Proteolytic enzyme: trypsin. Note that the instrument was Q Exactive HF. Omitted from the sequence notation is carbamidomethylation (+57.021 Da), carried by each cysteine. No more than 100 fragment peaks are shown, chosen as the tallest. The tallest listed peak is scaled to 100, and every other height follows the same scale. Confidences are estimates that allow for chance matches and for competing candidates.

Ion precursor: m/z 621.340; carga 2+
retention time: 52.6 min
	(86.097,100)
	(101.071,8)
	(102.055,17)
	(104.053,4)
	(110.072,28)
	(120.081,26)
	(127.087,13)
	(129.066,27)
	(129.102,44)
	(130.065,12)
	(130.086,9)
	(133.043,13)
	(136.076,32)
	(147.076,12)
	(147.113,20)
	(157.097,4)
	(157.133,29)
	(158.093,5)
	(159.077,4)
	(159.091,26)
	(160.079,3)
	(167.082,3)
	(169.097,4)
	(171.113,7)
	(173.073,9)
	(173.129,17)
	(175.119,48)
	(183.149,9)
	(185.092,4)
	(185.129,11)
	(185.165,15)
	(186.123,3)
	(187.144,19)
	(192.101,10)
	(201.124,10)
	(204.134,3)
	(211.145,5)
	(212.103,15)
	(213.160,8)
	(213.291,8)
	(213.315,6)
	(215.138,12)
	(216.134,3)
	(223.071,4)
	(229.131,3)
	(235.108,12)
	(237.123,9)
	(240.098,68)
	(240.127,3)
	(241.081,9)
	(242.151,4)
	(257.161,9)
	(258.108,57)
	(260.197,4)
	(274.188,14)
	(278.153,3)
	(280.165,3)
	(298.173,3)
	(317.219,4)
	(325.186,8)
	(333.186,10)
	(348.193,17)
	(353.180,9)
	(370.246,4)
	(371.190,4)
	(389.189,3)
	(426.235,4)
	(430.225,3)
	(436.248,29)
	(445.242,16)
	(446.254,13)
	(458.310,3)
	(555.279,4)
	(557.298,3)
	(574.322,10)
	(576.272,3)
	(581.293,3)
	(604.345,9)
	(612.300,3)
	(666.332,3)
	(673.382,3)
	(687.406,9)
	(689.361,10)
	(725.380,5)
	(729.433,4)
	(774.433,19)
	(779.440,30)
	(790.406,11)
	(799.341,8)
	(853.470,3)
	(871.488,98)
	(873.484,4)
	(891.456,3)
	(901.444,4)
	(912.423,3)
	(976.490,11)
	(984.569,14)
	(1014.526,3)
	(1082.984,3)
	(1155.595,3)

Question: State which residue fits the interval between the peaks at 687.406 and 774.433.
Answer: A gap of 87.027 fits serine (S), residue mass 87.032.

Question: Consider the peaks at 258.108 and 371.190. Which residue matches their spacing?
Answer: Peak-to-peak difference 113.082; matches leucine or isoleucine (L/I), residue mass 113.084.

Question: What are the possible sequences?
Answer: EQLPSIQEGLK
Confidence: 99%

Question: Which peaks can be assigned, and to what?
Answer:
86.097,immonium L/I
871.488,y8
240.098,b2-H2O
258.108,b2
129.102,y1-H2O
436.248,y8(2+)
147.113,y1
774.433,y7
102.055,a1
984.569,y9
446.254,y4
574.322,y5
130.086,y1-NH3
353.180,b3-H2O
687.406,y6
241.081,b2-NH3
101.071,immonium Q
555.279,b5
317.219,y3
371.190,b3
426.235,int(QLPS)
260.197,y2
557.298,y5-NH3
612.300,int(PSIQEG)
853.470,y8-H2O

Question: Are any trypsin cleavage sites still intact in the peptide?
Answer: None present.

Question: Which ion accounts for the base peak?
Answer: The ion observed at m/z 86.097 is immonium L/I. It represents the immonium ion of leucine or isoleucine.